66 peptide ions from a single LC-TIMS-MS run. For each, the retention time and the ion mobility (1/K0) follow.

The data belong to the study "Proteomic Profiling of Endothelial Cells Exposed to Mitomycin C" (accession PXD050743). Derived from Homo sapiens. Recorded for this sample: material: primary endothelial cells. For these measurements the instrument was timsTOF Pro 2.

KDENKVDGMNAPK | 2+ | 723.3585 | 7.3 min | 0.963
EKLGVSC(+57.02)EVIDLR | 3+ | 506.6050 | 31.3 min | 0.804
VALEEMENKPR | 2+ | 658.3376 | 13.8 min | 0.976
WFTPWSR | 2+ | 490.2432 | 42.2 min | 0.811
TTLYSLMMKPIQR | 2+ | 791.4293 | 43.5 min | 1.079
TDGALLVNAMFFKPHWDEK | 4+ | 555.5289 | 53.3 min | 0.859
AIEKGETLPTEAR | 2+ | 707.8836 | 12.3 min | 1.011
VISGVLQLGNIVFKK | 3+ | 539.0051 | 53.7 min | 0.853
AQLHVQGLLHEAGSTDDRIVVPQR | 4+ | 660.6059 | 32.5 min | 0.934
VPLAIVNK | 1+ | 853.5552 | 60.5 min | 1.197
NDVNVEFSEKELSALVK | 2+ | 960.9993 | 46.4 min | 1.163
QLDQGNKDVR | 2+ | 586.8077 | 6.1 min | 0.930
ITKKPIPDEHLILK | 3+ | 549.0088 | 19.7 min | 0.871
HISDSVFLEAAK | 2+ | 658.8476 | 26.8 min | 0.966
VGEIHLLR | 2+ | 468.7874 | 21.8 min | 0.833
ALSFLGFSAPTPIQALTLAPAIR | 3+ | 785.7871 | 63.4 min | 1.074
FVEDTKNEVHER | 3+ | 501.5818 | 7.8 min | 0.819
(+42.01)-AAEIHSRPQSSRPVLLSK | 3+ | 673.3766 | 18.5 min | 0.936
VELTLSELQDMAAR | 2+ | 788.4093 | 49.8 min | 1.040
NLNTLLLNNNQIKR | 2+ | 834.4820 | 31.0 min | 1.122
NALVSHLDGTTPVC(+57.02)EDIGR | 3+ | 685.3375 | 30.4 min | 0.868
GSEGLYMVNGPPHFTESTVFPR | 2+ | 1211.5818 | 47.2 min | 1.302
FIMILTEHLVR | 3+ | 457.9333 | 48.9 min | 0.785
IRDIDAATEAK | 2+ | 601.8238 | 9.9 min | 0.921
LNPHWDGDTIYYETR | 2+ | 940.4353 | 29.4 min | 1.111
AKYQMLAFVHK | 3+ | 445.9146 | 24.3 min | 0.750
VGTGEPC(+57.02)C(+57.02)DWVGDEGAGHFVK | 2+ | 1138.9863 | 29.4 min | 1.193
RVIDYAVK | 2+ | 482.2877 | 12.4 min | 0.842
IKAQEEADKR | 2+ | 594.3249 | 5.5 min | 0.904
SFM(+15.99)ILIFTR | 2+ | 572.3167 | 54.5 min | 0.876
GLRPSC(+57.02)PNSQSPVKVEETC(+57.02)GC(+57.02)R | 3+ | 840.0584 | 14.1 min | 0.941
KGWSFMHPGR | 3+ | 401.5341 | 19.1 min | 0.698
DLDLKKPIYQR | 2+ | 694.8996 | 19.6 min | 1.011
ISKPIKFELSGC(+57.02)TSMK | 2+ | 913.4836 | 24.5 min | 1.115
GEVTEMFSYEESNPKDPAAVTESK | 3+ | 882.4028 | 32.6 min | 0.958
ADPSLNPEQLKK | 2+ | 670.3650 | 15.8 min | 0.962
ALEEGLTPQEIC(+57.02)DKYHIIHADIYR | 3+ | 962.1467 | 41.2 min | 1.089
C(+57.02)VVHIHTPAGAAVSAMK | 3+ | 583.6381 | 21.7 min | 0.832
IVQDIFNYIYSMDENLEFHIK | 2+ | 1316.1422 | 62.5 min | 1.468
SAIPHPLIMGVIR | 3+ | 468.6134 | 42.2 min | 0.808
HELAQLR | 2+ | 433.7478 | 9.9 min | 0.797
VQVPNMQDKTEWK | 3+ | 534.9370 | 22.4 min | 0.802
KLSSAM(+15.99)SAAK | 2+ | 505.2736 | 5.3 min | 0.840
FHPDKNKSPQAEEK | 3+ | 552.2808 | 5.8 min | 0.844
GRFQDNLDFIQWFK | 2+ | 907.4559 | 57.8 min | 1.116
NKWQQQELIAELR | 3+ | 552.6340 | 32.5 min | 0.809
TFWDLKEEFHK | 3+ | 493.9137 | 34.1 min | 0.766
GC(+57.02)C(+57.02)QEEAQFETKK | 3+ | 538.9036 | 8.7 min | 0.817
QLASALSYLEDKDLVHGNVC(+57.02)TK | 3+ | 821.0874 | 42.0 min | 1.069
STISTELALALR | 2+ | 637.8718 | 47.9 min | 0.998
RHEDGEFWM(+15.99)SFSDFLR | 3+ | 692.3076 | 54.8 min | 0.842
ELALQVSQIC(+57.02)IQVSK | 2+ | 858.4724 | 47.4 min | 1.083
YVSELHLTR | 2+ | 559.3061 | 17.8 min | 0.912
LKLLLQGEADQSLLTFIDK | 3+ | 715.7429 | 59.0 min | 0.919
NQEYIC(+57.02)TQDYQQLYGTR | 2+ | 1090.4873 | 30.5 min | 1.160
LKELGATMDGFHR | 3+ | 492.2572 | 20.1 min | 0.800
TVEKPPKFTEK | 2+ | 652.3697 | 9.4 min | 0.933
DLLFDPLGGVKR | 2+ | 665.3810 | 48.9 min | 0.973
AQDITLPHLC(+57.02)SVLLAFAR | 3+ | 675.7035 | 61.0 min | 0.900
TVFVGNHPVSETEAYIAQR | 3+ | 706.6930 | 30.5 min | 0.963
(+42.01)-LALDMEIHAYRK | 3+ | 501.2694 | 37.5 min | 0.773
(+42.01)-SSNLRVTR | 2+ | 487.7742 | 9.7 min | 0.827
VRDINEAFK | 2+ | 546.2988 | 13.3 min | 0.890
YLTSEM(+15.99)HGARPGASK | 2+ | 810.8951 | 6.9 min | 1.027
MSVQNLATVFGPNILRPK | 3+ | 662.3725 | 55.2 min | 0.924
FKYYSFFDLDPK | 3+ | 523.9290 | 50.4 min | 0.819